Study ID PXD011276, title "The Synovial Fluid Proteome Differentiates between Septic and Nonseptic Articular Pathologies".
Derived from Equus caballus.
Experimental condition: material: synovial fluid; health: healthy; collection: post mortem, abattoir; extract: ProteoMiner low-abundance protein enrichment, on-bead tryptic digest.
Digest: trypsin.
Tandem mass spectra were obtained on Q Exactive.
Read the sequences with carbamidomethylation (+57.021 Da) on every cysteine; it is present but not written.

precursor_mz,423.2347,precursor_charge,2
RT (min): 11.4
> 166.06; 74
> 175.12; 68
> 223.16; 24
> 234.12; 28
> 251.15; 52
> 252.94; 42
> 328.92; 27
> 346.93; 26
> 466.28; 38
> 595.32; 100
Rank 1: LHYLGSR
Estimated confidence: good, 90%
Runners-up: none
PTMs: none
Elemental formula: C38H60N12O10
Calculated mass: 844.4555 Da
Precursor error: -0.8 ppm
Intensity explained: 51%
Bond coverage: 2 of 6
Protein's organism: Equus caballus
Observed mass: 844.455 Da
Order taken from the database: L1-H2, Y3-S6
Ions assigned: y1 175.12 | a2 223.16 | b2 251.15 | y5 595.32